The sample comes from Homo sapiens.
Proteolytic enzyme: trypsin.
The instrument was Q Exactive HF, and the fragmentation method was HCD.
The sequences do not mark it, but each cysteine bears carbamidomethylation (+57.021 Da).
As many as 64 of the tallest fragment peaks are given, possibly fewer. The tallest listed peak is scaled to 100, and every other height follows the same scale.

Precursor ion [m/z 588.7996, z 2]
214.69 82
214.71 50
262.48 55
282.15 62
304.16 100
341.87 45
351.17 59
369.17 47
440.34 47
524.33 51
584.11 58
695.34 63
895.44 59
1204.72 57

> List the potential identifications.
- [-17.0265]-QK[+42.0106]SILYDER (prob. 99%)

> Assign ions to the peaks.
y2 (304.16), y5 (695.34), b2 (282.15), b3-H2O (351.17), y7 (895.44), b3 (369.17)